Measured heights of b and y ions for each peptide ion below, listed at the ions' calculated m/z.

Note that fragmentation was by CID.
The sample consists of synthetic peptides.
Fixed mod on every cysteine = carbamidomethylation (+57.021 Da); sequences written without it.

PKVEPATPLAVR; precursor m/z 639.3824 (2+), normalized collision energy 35
226.1550,17(b2)  274.1874,2(y2)  325.2234,12(b3)  412.7531,2(y8²⁺)  454.2660,29(b4)  551.3188,1(b5)  555.3613,8(y5)  590.8561,14(y11²⁺)  622.3559,13(b6)  656.4090,19(y6)
723.4036,4(b7)  727.4461,3(y7)  824.4988,100(y8)  953.5414,38(y9)  1052.6099,48(y10)  1103.6459,3(b11)

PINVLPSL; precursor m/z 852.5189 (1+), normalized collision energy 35
316.1867,3(y3)  325.1870,21(b3)  424.2554,44(b4)  429.2708,7(y4)  537.3395,100(b5)  634.3923,5(b6)  642.3821,2(y6)  721.4243,8(b7)

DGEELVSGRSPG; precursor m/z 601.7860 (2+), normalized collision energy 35
173.0921,11(y2)  260.1241,28(y3)  302.0983,4(b3)  386.7192,1(y8²⁺)  416.2252,13(y4)  431.1409,9(b4)  451.2405,4(y9²⁺)  472.2276,7(b9²⁺)  473.2467,54(y5)  515.7618,65(y10²⁺)
544.2249,34(b5)  560.2787,100(y6)  564.2700,69(b11²⁺)  643.2933,45(b6)  659.3471,30(y7)  730.3254,25(b7)  772.4312,16(y8)  787.3469,10(b8)  901.4738,4(y9)  943.4479,43(b9)
1030.4800,77(b10)